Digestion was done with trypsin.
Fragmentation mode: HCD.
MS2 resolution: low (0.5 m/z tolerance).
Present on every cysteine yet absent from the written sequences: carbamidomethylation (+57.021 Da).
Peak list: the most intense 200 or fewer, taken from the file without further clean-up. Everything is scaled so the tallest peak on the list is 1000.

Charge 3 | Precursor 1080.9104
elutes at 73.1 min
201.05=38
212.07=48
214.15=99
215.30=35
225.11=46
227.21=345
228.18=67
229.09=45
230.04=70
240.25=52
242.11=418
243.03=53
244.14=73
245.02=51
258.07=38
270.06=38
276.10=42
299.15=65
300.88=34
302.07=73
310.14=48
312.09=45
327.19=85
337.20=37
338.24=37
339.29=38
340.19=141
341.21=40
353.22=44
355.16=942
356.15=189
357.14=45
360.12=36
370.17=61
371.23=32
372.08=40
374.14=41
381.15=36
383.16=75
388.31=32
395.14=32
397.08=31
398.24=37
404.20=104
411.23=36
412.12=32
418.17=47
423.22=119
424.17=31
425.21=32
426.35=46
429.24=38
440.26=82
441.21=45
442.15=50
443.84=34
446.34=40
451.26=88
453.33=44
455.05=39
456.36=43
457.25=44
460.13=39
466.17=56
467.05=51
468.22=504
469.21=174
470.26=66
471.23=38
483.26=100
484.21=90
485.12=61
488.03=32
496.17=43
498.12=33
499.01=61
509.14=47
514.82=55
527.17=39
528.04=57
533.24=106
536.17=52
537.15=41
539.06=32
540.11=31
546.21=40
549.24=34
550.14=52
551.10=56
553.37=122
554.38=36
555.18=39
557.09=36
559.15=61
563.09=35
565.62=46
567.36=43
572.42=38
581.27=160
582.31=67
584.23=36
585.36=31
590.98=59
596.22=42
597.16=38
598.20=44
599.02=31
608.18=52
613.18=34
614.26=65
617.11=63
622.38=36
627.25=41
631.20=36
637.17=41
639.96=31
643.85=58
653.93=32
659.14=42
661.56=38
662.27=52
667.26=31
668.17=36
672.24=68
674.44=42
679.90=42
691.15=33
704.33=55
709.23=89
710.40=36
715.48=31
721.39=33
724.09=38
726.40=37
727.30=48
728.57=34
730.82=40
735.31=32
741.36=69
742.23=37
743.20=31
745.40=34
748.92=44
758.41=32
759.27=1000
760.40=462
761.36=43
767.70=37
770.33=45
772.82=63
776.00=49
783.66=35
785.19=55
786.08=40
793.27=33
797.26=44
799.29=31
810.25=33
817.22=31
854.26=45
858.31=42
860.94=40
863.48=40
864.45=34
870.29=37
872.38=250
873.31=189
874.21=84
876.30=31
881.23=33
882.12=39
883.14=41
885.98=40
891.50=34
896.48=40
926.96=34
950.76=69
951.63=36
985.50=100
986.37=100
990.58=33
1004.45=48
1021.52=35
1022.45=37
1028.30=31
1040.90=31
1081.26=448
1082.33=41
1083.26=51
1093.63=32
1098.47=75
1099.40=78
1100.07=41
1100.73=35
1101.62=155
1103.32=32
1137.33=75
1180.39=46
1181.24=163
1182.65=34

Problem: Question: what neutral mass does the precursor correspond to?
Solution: Multiplying (m/z − 1.00728) by 3 gives a neutral mass of 3239.709 Da.

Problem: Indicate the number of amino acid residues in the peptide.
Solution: It has 29 residues.

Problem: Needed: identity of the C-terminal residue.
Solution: The residue is lysine (K).

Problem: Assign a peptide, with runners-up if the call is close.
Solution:
- ILQLLQTASAGEDMLIGQMELLLPEEKEK	confident, 99%

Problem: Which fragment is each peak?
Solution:
| m/z | ion |
|---|---|
| 227.21 | b2+ |
| 276.10 | y2+ |
| 327.19 | a3+ |
| 355.16 | b3+ |
| 356.15 | b3+ 13C |
| 404.20 | y3+ |
| 440.26 | a4+ |
| 451.26 | b4-NH3+ |
| 468.22 | b4+ |
| 469.21 | b4+ 13C |
| 533.24 | y4+ |
| 553.37 | a5+ |
| 581.27 | b5+ |
| 582.31 | b5+ 13C |
| 662.27 | y5+ |
| 759.27 | y6+ |
| 760.40 | y6+ 13C |
| 872.38 | y7+ |
| 985.50 | y8+ |
| 1101.62 | y19++ |

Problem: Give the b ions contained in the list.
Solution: b2, b3, b4 and b5.

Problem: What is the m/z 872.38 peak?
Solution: Ion y7+ is the peak at m/z 872.38: the last 7 residues (LPEEKEK), charge 1+.